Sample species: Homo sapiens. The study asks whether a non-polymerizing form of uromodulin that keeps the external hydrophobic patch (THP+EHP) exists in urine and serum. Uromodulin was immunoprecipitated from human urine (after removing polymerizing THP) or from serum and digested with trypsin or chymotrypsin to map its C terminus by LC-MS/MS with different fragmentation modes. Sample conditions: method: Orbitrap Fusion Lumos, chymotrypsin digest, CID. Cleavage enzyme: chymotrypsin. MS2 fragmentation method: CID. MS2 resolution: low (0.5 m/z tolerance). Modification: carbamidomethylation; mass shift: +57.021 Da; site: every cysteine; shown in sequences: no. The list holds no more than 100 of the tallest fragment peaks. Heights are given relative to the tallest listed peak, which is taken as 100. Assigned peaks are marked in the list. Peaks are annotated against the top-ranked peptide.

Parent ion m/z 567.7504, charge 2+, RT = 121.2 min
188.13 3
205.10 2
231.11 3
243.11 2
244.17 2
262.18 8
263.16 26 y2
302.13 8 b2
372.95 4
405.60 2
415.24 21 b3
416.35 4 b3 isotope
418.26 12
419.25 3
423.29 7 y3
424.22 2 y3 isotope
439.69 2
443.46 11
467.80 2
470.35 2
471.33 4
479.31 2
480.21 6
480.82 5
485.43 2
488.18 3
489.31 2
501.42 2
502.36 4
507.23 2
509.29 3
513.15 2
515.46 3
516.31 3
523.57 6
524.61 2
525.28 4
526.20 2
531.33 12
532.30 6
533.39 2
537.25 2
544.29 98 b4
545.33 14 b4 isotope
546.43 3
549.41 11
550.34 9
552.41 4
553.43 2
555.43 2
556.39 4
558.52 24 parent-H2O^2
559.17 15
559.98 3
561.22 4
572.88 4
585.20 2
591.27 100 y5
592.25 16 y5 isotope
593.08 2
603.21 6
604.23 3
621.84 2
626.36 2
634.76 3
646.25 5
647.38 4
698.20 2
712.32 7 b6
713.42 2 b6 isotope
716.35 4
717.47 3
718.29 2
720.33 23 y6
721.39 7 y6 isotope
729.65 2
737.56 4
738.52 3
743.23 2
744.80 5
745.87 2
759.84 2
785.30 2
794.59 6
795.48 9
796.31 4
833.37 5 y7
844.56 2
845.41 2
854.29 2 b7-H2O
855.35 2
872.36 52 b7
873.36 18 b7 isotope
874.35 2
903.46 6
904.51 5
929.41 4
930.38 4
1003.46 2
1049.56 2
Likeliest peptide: DWIEPACPF (99%)
Elemental formula: C53H71N11O15S
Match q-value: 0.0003
Protein: Klotho (KL, Q9UEF7)